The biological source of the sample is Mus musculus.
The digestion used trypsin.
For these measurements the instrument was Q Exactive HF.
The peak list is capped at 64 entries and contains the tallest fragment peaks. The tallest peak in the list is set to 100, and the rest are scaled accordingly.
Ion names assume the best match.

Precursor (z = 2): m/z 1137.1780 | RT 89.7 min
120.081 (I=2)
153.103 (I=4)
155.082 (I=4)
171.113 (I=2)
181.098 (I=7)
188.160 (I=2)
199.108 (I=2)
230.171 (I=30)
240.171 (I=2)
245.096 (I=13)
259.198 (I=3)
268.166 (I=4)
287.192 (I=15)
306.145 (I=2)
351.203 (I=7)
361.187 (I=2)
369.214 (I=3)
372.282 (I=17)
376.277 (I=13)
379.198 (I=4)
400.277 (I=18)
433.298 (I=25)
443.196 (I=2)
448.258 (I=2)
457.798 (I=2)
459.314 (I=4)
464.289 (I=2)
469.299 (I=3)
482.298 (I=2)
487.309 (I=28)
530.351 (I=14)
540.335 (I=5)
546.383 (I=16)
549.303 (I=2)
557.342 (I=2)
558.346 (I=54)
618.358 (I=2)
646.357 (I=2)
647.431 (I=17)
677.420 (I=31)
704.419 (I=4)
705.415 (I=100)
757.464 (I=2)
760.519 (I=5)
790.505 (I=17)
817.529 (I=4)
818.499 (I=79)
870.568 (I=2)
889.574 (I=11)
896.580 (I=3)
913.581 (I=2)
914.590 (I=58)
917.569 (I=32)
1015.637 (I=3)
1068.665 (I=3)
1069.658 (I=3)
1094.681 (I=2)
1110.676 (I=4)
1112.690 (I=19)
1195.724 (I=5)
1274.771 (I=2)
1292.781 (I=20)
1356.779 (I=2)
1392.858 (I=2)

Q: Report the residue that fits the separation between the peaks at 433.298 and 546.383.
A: Between the peaks lies a gap of 113.085, matching leucine or isoleucine (L/I), for which the residue mass is 113.084.

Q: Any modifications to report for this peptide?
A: Yes. Modification list: a TMT 6/10/11-plex tag on the N-terminus, oxidation on M9 and a TMT 6/10/11-plex tag on K18.

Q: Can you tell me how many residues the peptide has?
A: Length: 18 residues.

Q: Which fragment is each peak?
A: y1 = 376.277 | y2 = 433.298 | y3 = 546.383 | y4 = 647.431 | y5 = 760.519 | y6 = 817.529 | y7 = 914.590 | y8 = 1015.637 | y9 = 1112.690 | y11 = 1356.779 | b1 = 287.192 | b2 = 400.277 | b3 = 487.309 | b4 = 558.346 | b5 = 705.415 | b6 = 818.499 | b7 = 917.569 | y7-H2O = 896.580 | y9-H2O = 1094.681 | y10-CH4SO = 1195.724 | y11-CH4SO = 1292.781 | b3-H2O = 469.299 | b4-H2O = 540.335 | a1 = 259.198 | a2 = 372.282 | a3 = 459.314 | a4 = 530.351 | a5 = 677.420 | a6 = 790.505 | a7 = 889.574 | internal PG = 155.082 | internal GL = 171.113 | internal PT-H2O = 181.098 | internal PT = 199.108 | internal PM[+15.9949] = 245.096 | internal PGL = 268.166 | internal SAF = 306.145 | internal TPGL = 369.214 | internal PM[+15.9949]PT = 443.196 | internal PGLTL = 482.298 | immonium F = 120.081 | whole tag = 230.171

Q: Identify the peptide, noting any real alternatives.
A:
- [+229.1629]-GISAFLVPM[+15.9949]PTPGLTLGK[+229.1629] 0.99

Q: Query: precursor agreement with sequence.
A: Error +6.3 ppm vs. calculated m/z 1137.1708.